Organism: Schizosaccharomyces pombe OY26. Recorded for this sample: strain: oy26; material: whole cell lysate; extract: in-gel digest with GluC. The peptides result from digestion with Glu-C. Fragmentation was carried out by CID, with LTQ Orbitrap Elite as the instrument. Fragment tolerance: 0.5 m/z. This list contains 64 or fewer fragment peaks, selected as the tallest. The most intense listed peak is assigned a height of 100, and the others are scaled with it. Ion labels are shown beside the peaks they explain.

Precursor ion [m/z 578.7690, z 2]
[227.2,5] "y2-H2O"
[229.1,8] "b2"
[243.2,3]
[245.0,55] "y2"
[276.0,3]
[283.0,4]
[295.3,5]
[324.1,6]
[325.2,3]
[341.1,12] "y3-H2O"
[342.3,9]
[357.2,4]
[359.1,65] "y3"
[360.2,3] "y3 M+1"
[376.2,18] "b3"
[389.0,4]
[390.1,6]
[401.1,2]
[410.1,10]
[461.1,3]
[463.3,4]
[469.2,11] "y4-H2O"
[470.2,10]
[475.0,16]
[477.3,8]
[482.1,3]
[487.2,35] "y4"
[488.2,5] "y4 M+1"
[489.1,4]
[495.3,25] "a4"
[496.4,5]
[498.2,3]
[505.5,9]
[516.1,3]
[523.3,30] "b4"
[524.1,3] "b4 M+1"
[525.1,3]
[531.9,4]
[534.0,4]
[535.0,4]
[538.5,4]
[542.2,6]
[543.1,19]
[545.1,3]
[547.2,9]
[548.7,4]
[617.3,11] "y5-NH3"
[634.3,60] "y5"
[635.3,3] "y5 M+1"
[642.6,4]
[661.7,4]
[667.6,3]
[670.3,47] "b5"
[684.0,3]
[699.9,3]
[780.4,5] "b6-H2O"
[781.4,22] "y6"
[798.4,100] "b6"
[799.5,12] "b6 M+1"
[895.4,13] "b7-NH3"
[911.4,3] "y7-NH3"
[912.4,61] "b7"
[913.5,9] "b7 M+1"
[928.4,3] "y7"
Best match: IDFFFQNPE
ID confidence: 0.99
Monoisotopic mass: 1155.5237 Da; Precursor error: -0.2 ppm; Explained intensity: 76%; Backbone bonds with an ion: 6 of 8; Order taken from the database: I1-D2, P8-E9